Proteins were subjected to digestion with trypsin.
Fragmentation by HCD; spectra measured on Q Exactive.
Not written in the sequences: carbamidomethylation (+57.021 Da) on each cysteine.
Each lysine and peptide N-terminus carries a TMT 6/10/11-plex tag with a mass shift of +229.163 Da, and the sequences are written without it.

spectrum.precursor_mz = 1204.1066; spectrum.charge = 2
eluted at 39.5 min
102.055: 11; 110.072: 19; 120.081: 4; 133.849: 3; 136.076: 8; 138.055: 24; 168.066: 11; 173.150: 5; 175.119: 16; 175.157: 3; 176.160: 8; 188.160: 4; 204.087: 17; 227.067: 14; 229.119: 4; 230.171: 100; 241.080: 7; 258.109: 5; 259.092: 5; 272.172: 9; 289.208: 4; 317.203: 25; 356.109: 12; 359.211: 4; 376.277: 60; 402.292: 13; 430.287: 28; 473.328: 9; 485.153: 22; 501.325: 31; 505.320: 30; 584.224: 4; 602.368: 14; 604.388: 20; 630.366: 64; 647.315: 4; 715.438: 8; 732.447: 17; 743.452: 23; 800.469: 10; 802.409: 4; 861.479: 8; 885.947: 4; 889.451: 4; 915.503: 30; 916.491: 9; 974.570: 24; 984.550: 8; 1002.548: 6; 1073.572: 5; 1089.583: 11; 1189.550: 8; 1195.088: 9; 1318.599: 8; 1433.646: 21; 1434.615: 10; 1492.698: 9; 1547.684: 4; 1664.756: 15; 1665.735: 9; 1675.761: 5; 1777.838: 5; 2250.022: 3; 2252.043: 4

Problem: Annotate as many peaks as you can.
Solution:
376.28  y1 +K
505.32  y2 +E
604.39  y3 +V
732.45  y4 +Q
861.48  y5 +E
974.57  y6 +L
1089.58  y7 +D
1492.70  y10 +CNE
1664.76  y12 +GD
1777.84  y13 +L
317.20  b1 +S
430.29  b2 +L
501.33  b3 +A
630.37  b4 +E
743.45  b5 +L
800.47  b6 +G
915.50  b7 +D
1189.55  b9 +CN
1318.60  b10 +E
1433.65  b11 +D
1675.76  b13 +LE
289.21  a1
402.29  a2
473.33  a3
602.37  a4
1195.09  precursor-H2O(2+)
229.12  DL internal
258.11  EQ internal
102.06  immonium E
230.17  cleaved tag

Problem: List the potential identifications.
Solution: SLAELGDCNEDLEQVEK
Reliability: high, 99%

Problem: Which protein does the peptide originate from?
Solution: Spondin-1 (SPON1, Q9HCB6), residues 643 to 659.